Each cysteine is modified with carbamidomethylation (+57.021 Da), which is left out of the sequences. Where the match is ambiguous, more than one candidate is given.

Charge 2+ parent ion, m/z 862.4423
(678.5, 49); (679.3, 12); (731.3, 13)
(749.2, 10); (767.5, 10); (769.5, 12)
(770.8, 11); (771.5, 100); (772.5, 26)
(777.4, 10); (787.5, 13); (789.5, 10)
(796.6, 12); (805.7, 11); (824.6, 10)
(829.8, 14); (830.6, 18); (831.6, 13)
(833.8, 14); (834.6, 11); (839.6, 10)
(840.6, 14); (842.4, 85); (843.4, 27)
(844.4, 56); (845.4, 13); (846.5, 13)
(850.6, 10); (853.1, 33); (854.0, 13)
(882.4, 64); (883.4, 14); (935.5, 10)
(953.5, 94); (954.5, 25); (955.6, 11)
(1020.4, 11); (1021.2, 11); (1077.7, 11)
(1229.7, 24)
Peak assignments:
771.5 y7
842.4 y8
769.5 b8
882.4 b9
953.5 b10
935.5 b10-H2O
853.1 parent-H2O++
772.5 y7 13C
843.4 y8 13C
883.4 b9 13C
954.5 b10 13C
Peptide candidates:
  GPPTTSDLLAPDLLEQG (prob. 0.60)

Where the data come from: The sample: run type: standard; material: synthetic tryptic peptide pool. The peptide ions were fragmented by CID; the mass spectrometer was Orbitrap Fusion ETD. Fragments were measured at unit resolution, so match them within 0.5 m/z. The peptides are synthetic standards.